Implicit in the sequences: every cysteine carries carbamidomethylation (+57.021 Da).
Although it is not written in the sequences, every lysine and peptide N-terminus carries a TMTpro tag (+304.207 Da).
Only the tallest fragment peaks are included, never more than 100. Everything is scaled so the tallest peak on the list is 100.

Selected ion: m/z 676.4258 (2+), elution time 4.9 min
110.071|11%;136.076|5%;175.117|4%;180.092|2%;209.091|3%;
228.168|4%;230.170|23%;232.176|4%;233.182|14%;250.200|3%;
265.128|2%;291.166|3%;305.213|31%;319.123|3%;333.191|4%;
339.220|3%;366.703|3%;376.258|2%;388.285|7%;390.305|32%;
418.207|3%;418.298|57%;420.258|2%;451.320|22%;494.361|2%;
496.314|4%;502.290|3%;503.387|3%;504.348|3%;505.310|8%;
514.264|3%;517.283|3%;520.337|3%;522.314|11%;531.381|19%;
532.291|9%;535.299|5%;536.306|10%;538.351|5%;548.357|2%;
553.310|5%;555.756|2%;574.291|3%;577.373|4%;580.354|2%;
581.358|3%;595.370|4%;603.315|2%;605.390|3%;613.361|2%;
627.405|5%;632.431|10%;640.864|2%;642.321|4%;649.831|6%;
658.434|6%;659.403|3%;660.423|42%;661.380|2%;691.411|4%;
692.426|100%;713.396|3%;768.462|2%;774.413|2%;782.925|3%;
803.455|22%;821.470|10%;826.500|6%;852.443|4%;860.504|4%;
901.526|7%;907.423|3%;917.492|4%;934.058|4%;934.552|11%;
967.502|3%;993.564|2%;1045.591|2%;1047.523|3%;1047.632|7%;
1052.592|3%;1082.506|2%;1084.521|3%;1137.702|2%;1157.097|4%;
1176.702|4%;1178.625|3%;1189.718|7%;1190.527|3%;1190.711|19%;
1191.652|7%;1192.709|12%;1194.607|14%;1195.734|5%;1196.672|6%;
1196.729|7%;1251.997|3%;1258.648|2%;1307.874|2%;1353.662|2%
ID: LIEPGSK
Match probability: 0.99
Modified residues: only the fixed ones
Elemental formula: C49[13C]14H108N10[15N]4O17
Explained intensity: 49%
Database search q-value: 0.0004
Taxon: Homo sapiens
Precursor neutral mass: 1350.837 Da
Peak annotations: y1 = 451.320, y2 = 538.351, y3 = 595.370, y4 = 692.426, y5 = 821.470, y6 = 934.552, b1 = 418.298, b2 = 531.381, b3 = 660.423, b6 = 901.526, y2-H2O = 520.337, y5-H2O = 803.455, a1 = 390.305, a2 = 503.387, a3 = 632.431, intact tag = 305.213

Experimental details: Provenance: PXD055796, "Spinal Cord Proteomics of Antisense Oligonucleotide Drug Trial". Species: Homo sapiens. Sample conditions: run type: fraction series; material: spinal cord tissue; extract: high-pH reversed-phase peptide fraction; fraction: 05. Digestion protease: trypsin. The instrument was Orbitrap Astral, and the fragmentation method was HCD.